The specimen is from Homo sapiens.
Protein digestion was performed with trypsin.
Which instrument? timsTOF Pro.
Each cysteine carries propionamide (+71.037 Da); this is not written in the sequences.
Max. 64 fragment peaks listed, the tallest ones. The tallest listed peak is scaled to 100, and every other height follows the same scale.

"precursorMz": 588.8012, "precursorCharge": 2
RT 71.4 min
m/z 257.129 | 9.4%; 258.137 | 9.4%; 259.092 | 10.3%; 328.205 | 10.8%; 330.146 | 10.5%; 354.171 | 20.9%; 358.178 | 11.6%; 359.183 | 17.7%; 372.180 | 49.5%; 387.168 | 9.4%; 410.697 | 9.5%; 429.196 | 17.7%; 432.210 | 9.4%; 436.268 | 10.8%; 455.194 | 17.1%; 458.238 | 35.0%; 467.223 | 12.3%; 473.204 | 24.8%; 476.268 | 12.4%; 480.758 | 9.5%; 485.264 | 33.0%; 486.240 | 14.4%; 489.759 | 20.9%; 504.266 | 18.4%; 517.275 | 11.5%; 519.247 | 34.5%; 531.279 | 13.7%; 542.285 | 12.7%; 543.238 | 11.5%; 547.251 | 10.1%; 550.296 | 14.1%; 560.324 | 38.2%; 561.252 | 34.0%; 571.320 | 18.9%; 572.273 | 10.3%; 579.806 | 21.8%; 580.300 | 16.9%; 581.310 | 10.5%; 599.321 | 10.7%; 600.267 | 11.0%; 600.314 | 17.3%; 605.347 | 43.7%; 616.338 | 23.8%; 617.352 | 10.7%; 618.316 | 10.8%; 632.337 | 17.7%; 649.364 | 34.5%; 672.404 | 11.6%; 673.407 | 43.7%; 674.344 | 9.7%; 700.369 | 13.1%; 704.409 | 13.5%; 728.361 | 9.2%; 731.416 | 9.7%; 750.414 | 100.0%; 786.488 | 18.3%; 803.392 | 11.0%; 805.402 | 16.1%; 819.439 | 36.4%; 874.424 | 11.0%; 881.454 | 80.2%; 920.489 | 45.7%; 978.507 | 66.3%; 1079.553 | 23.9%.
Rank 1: AGQVFLEELGN (0.70); alternatively something unlisted (0.30)
Explained peaks: 432.210 (y4); 561.252 (y5); 674.344 (y6); 920.489 (y8); 257.129 (b3); 616.338 (b6); 874.424 (b8); 543.238 (y5-H2O); 803.392 (y7-H2O); 486.240 (b5-NH3); 599.321 (b6-NH3); 728.361 (b7-NH3)